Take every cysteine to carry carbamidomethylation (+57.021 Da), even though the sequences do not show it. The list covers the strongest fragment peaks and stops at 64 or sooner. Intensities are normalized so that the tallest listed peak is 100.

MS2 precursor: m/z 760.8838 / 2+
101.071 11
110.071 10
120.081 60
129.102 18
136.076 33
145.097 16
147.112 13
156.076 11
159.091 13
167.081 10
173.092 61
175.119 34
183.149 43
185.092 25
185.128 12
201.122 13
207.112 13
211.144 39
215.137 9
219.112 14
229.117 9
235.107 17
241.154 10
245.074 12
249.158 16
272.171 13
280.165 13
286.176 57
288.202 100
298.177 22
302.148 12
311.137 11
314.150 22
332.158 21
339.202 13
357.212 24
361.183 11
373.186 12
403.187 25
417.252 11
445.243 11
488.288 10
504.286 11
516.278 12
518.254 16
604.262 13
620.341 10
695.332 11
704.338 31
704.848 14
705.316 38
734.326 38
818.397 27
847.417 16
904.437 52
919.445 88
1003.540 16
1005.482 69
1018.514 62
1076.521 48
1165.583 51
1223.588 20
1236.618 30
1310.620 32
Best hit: LPSFATGITDDDLR (very high, 99%)
Modifications: none | Formula: C66H105N17O24 | Theoretical neutral mass: 1519.7518 Da | Mass error: +0.8 ppm | Intensity explained: 57% | Cleavages seen: 11 of 13 | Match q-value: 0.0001 | Observed mass: 1519.753 Da | Order not fixed by the main ion series: T9-D10
Assigned peaks:
101.071 11 none
110.071 10 none
120.081 60 Imm-F
129.102 18 none
136.076 33 none
145.097 16 internal AT-CO
147.112 13 none
156.076 11 none
159.091 13 none
167.081 10 internal PS-H2O
173.092 61 internal AT
175.119 34 y1
183.149 43 a2
185.092 25 internal PS
185.128 12 none
201.122 13 internal DL-CO
207.112 13 internal SF-CO
211.144 39 b2
215.137 9 internal IT
219.112 14 internal FA
229.117 9 internal DL
235.107 17 internal SF
241.154 10 none
245.074 12 none
249.158 16 none
272.171 13 none
280.165 13 b3-H2O
286.176 57 none
288.202 100 y2
298.177 22 b3
302.148 12 none
311.137 11 none
314.150 22 internal PSF-H2O
332.158 21 internal PSF
339.202 13 none
357.212 24 none
361.183 11 none
373.186 12 none
403.187 25 none
417.252 11 a4
445.243 11 b4
488.288 10 a5
504.286 11 none
516.278 12 b5
518.254 16 y4
604.262 13 none
620.341 10 none
695.332 11 y13-H2O++
704.338 31 y13++
704.848 14 none
705.316 38 none
734.326 38 y6
818.397 27 none
847.417 16 y7
904.437 52 y8
919.445 88 none
1003.540 16 none
1005.482 69 y9
1018.514 62 none
1076.521 48 y10
1165.583 51 none
1223.588 20 y11
1236.618 30 none
1310.620 32 y12

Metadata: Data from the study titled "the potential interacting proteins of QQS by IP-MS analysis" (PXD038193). Species sampled: Arabidopsis thaliana. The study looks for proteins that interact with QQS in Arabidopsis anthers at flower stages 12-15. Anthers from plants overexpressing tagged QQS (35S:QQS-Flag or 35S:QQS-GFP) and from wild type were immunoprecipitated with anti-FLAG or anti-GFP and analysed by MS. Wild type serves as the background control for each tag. Experimental condition: material: anthers; time: flower stage 12-15; genotype: QQS overexpression (35S:QQS-Flag); extract: anti-FLAG immunoprecipitation. The protein sample was treated with trypsin for digestion. Fragmentation was carried out by HCD, with LTQ as the instrument.